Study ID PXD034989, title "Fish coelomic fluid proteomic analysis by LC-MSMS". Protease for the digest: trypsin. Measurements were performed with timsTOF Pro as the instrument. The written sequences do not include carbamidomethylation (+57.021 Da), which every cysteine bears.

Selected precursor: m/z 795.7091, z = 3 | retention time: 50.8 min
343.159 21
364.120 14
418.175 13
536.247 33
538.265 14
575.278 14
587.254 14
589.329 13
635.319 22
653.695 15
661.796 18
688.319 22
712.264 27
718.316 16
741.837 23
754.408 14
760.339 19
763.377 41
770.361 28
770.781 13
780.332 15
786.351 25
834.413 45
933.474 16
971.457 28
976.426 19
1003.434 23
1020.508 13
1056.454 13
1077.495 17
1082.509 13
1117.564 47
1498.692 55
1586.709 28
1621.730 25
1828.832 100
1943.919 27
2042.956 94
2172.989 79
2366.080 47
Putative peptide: GGVETLCAVHEDPSVAQVTQCK
ID confidence: 99%
Competing matches: none
Calculated mass: 2384.1100 Da | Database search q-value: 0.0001 | From protein: Cystatin C (Amyloid angiopathy and cerebral hemorrhage) (cst3, A0A8C1KQT7) | Residues: 88-109 | Neutral mass: 2384.105 Da | Residues whose order the peaks leave open: G1-E4, C7-V9, H10-D12, T19-K22
Fragment ions:
536.247  y4
635.319  y5
763.377  y6
834.413  y7
933.474  y8
1020.508  y9
1117.564  y10
1498.692  y13
1828.832  y16
971.457  y17^2
2042.956  y18
343.159  b4
418.175  y3-NH3
1077.495  y19-H2O^2
770.361  b8-H2O